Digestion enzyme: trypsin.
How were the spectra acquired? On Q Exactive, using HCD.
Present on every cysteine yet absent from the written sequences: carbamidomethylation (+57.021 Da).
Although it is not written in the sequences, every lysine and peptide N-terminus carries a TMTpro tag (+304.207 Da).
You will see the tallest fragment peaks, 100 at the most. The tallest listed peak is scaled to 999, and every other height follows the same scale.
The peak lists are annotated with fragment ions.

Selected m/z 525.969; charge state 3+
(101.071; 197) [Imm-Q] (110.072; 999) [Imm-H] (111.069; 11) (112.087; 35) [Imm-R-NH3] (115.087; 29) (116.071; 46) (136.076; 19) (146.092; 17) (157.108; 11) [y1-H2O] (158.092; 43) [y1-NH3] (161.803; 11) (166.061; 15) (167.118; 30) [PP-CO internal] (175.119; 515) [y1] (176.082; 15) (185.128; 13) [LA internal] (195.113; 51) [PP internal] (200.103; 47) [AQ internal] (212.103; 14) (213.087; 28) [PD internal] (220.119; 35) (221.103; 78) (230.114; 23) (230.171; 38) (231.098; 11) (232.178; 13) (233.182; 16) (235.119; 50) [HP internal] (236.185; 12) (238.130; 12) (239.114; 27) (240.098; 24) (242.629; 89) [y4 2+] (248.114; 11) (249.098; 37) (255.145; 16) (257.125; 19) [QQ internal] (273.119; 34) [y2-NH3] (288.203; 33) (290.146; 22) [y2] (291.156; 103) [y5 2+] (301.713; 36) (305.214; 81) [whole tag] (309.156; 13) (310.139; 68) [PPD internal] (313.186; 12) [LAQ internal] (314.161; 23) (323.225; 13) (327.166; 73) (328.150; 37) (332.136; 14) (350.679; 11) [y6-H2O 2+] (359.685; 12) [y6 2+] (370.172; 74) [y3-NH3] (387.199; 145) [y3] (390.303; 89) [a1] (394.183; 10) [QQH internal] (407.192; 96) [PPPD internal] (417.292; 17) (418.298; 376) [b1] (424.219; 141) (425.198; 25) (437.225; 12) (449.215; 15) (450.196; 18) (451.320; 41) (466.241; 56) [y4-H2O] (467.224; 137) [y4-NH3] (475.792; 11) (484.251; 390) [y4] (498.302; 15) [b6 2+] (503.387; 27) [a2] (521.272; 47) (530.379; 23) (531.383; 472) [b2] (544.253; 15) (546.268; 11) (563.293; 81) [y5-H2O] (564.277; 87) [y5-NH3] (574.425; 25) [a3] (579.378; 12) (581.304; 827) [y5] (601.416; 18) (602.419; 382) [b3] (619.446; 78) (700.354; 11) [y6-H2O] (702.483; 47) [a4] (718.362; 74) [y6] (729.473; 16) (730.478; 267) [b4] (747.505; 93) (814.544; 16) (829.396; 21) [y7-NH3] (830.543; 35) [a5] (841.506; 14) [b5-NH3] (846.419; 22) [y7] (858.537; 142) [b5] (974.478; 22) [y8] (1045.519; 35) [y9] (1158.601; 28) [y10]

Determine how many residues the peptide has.
Peptide length = 11 residues.

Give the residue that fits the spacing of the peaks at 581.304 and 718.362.
The spacing of 137.058 matches histidine (H), whose residue mass is 137.059.

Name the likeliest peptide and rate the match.
LLAQQHPPPDR (very strong, 99%)

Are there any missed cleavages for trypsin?
Count: 0.

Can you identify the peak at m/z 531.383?
The peak at m/z 531.383 comes from b2, that is, the first 2 residues (LL), charge 1+.